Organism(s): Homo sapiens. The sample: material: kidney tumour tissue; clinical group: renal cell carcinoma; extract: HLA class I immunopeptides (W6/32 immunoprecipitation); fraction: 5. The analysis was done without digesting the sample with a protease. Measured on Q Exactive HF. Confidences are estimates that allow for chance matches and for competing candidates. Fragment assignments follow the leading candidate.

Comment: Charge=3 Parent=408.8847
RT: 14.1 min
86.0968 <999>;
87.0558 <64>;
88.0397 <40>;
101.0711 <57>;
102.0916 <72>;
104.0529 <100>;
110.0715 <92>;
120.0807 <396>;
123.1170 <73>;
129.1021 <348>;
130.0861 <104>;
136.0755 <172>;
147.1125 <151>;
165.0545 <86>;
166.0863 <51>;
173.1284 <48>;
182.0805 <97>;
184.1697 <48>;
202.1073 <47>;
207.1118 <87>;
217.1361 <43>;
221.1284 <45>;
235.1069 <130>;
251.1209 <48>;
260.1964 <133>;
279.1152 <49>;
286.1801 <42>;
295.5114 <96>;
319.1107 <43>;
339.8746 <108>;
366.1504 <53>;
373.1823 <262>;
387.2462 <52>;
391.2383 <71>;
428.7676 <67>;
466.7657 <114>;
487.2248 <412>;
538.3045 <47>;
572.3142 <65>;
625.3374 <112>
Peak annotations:
  147.1125 y1
  260.1964 y2
  391.2383 y3
  538.3045 y4
  625.3374 y5
  373.1823 b3
  487.2248 b4
  129.1021 y1-H2O
  130.0861 y1-NH3
  207.1118 int(SF-CO)
  235.1069 int(SF)
  251.1209 int(FM-CO)
  279.1152 int(FM)
  366.1504 int(SFM)
  86.0968 immonium L/I
  87.0558 immonium N
  88.0397 immonium D
  104.0529 immonium M
  120.0807 immonium F
Possible identities:
#1 RTDNISFMLK (0.99)
Elemental formula: C53H89N15O16S
Monoisotopic mass: 1223.6332 Da
Mass error: -0.8 ppm
Explained intensity: 70%
Bonds covered: 7 of 9
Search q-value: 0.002
Measured neutral mass: 1223.632 Da
Stretches of unproven order: R1-D3